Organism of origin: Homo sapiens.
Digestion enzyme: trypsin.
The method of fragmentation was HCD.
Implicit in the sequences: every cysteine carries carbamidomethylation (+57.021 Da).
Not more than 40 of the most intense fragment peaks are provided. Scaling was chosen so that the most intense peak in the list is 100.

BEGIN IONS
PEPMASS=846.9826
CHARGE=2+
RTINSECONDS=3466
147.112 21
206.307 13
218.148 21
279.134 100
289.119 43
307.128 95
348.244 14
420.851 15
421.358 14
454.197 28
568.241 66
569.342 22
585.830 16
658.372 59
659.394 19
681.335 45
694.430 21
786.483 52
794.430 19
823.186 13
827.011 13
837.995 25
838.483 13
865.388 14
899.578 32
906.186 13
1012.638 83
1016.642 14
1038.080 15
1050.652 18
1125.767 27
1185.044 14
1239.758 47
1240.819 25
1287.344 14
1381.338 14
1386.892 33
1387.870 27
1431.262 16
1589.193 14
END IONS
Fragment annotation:
* 147.11 = y1 +K
* 218.15 = y2 +A
* 658.37 = y6
* 786.48 = y7 +K
* 1012.64 = y9 +LI
* 1239.76 = y11 +NI
* 307.13 = b2 +[+42.0106]-TY
* 454.20 = b3 +F
* 568.24 = b4 +N
* 681.34 = b5 +I
* 289.12 = b2-H2O
* 279.13 = a2
* 838.48 = parent-NH3++
Possible peptides:
#1 [+42.0106]-TYFNILIKPETLAK - 0.99
Mods: acetylation on the N-terminus
Precursor error: +0.5 ppm
Share of listed intensity explained: 58%
Bond coverage: 8 of 13
Protein match: Nardilysin (NRDC, O43847)
Protein positions: 801-814
Neutral mass: 1691.951 Da